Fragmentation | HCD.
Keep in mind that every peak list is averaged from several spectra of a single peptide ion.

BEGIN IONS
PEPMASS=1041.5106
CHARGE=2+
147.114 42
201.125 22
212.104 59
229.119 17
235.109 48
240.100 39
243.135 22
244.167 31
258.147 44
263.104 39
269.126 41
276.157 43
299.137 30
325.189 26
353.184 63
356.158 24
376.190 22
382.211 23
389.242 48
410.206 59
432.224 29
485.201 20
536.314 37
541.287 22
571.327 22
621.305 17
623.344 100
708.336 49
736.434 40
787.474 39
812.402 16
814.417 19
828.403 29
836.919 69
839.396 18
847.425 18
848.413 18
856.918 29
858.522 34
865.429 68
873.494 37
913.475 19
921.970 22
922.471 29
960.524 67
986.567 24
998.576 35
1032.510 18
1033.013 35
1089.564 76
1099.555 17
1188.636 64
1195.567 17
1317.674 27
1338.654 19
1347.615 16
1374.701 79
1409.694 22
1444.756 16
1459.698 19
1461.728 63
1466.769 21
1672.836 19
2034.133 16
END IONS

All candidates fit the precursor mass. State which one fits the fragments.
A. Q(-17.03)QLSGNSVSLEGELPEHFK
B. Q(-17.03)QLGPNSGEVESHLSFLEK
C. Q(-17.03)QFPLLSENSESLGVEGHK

It's B: Q(-17.03)QLGPNSGEVESHLSFLEK.

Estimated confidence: firm, 99%
Ion assignments: 147.114 y1, 276.157 y2, 389.242 y3, 536.314 y4, 623.344 y5, 736.434 y6, 873.494 y7, 960.524 y8, 1089.564 y9, 1188.636 y10, 1317.674 y11, 1374.701 y12, 1461.728 y13, 1672.836 y15, 836.919 y15²⁺, 865.429 y16²⁺, 921.970 y17²⁺, 240.100 b2, 353.184 b3, 410.206 b4, 621.305 b6, 708.336 b7, 1459.698 b14, 258.147 y2-H2O, 828.403 y15-NH3²⁺, 856.918 y16-NH3²⁺, 212.104 a2, 325.189 a3, 382.211 a4, 1032.510 precursor-H2O²⁺, 1033.013 precursor-NH3²⁺, 201.125 internal-LS, 229.119 internal-EV, 235.109 internal-SF, 243.135 internal-LE, 269.126 internal-GPN, 299.137 internal-PNS, 356.158 internal-GPNS, 485.201 internal-PNSGE, 922.471 y17²⁺ M+1